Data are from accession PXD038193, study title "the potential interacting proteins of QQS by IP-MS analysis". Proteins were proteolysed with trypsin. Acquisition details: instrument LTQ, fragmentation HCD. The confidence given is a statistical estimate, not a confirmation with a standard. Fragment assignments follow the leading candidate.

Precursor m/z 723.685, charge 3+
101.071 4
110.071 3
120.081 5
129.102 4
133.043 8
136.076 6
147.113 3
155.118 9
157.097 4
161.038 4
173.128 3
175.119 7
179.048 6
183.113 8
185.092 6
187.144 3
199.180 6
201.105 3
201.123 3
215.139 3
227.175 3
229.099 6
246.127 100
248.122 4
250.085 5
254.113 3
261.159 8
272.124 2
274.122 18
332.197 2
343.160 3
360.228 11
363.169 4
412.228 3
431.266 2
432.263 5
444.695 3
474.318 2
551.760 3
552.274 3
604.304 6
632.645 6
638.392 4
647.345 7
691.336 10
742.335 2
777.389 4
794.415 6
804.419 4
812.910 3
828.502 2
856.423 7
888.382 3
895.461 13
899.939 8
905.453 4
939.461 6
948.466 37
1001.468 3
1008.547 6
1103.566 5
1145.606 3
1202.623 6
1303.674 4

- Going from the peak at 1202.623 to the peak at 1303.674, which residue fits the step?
  The residue matching the gap of 101.051 is threonine (T), residue mass 101.048.

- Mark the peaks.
  y1 +R = 175.119 | y7 = 647.345 | y8 +F = 794.415 | y9 +T = 895.461 | y10 +L = 1008.547 | y11 +H = 1145.606 | y12 +G = 1202.623 | y13 +T = 1303.674 | y15^2 +SY = 777.389 | y16^2 +A = 812.910 | y17^2 +S = 856.423 | y18^2 +S = 899.939 | y19^2 +P = 948.466 | y19^3 = 632.645 | b2 +C(cam)L = 274.122 | y19-H2O^2 = 939.461 | a1 = 133.043 | a2 = 246.127 | internal PS-CO = 157.097 | internal IS-CO = 173.128 | internal IS-H2O = 183.113 | internal PS = 185.092 | internal LT-CO = 187.144 | internal IS = 201.123 | internal LT = 215.139 | internal PSS-H2O = 254.113 | internal PSS = 272.124 | internal PSSA = 343.160 | internal FGSA = 363.169 | H immonium = 110.071 | F immonium = 120.081 | Y immonium = 136.076

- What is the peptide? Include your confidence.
  * C(cam)LPSSASYTGHLTFGSAGISR (almost certain)